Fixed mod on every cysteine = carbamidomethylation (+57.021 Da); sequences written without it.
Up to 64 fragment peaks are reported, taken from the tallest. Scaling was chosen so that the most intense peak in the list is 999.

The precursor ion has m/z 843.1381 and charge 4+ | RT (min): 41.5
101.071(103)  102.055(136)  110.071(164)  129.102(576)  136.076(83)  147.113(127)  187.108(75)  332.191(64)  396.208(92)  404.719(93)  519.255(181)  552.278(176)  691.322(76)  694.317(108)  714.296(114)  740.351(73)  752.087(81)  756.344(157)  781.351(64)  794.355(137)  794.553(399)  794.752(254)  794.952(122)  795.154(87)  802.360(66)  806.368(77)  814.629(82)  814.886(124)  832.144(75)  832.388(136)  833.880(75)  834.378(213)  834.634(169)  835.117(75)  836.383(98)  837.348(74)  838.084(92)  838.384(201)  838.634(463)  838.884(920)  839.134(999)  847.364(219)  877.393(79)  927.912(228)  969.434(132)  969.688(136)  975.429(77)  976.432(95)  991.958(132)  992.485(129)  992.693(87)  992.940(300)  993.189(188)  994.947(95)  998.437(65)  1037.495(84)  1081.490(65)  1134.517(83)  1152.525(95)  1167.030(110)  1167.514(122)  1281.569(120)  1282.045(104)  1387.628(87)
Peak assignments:
- 147.113: y1
- 332.191: y4
- 552.278: y6
- 404.719: y8(2+)
- 1037.495: y10
- 519.255: y10(2+)
- 1152.525: y11
- 691.322: y13(2+)
- 877.393: y16(2+)
- 927.912: y17(2+)
- 991.958: y18(2+)
- 847.364: b7
- 975.429: b8
- 1387.628: b12
- 694.317: b12(2+)
- 994.947: b17(2+)
- 1167.030: b20(2+)
- 1281.569: b22(2+)
- 129.102: y1-18
- 396.208: y8-17(2+)
- 1134.517: y11-18
- 187.108: a2
- 838.634: prec-18(4+)
- 838.884: prec-17(4+)
- 101.071: imm(Q)
- 102.055: imm(E)
- 136.076: imm(Y)
- 839.134: prec-17(4+)+i
- 976.432: b8+i
Suggested sequence: DVTREMDQQGNLKTENETQDNDQKGYGGAK - 0.90
PTMs: none | Monoisotopic mass: 3368.5175 Da | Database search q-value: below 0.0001 | Order taken from the database: D1-D7, Q9-L12, E15-E17, T18-Q19, N21-D22, Q23-K24, G25-Y26, G27-A29

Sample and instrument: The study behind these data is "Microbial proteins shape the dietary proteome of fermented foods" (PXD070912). The digesting enzyme was trypsin. MS/MS on Orbitrap Exploris 480, fragmentation by HCD.